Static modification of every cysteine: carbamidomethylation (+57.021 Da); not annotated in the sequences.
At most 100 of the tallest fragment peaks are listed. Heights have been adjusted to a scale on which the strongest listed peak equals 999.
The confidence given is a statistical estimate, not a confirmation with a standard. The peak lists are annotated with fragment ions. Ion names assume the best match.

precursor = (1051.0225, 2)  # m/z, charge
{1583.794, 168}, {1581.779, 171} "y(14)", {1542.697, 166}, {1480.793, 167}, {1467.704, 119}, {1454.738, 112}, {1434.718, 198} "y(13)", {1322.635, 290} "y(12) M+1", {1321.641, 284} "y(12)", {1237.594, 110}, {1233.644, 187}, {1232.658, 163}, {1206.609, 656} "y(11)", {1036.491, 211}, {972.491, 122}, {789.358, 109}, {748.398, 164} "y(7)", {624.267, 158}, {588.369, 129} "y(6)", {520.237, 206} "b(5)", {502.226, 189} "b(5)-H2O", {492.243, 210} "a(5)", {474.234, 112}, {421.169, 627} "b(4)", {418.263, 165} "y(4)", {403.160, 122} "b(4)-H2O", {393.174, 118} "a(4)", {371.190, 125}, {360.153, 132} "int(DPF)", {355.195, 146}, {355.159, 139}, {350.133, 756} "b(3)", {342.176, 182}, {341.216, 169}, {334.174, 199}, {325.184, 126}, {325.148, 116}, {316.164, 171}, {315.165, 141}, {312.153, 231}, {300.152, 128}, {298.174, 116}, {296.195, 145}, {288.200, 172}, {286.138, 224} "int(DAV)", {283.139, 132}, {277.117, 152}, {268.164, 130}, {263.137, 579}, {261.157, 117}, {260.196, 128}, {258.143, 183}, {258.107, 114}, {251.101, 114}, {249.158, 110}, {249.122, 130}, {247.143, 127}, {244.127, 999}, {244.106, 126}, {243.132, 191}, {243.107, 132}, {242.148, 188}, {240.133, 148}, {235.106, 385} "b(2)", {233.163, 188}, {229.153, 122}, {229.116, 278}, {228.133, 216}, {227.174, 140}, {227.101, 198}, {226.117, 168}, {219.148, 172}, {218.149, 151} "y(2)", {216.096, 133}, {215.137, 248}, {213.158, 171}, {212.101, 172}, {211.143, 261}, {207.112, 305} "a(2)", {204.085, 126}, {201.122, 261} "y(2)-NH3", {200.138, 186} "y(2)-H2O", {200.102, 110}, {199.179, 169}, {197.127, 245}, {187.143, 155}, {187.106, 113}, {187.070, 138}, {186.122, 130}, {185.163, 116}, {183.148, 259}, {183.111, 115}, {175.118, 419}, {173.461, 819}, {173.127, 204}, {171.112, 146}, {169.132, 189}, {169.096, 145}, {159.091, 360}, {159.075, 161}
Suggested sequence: SFDAVFLDPFDVCGLTVAK
Certainty: almost certain
Modifications: only the fixed ones
Theoretical neutral mass: 2100.0238 Da
Mass error: +3.2 ppm
Intensity explained: 29%
Cleavages seen: 11 of 18
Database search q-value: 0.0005
Residues whose order the peaks leave open: S1-F2, P9-V12, G14-L15, T16-V17, A18-K19

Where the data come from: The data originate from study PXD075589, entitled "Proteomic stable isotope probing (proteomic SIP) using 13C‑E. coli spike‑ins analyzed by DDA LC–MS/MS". Enzymatic digestion was performed using trypsin. Instrument: Orbitrap Fusion; fragmentation: HCD.